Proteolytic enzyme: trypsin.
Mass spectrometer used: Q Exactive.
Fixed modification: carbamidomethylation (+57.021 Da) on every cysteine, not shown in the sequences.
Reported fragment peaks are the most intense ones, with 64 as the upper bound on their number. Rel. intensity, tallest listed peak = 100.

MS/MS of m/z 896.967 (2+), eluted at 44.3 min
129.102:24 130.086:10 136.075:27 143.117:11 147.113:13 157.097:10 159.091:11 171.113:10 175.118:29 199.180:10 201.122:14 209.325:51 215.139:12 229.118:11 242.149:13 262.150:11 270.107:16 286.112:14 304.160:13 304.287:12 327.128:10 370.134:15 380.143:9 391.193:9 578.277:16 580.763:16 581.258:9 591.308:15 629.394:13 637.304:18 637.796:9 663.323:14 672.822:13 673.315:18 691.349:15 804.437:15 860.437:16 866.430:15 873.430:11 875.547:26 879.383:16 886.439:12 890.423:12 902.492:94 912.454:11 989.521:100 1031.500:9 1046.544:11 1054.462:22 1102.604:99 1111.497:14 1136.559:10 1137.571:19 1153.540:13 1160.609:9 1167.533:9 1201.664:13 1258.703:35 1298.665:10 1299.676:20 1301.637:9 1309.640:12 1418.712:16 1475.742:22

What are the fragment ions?
y1 +R: 175.118
y2 +S: 262.150
y3 +E: 391.193
y5 +SI: 591.308
y8 +PTL: 902.492
y9 +S: 989.521
y10 +L: 1102.604
y11 +V: 1201.664
y12 +G: 1258.703
y13 +C: 1418.712
y14 +G: 1475.742
b7-H2O: 673.315
b9-H2O: 873.430

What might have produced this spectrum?
FGIGCGVLSPTLSIESR (confidence 0.99)

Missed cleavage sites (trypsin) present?
None were missed.

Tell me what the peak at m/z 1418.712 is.
The identity of the m/z 1418.712 peak is y13: the last 13 residues (CGVLSPTLSIESR), charge 1+.

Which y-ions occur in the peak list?
y1, y2, y3, y5, y8, y9, y10, y11, y12, y13 and y14.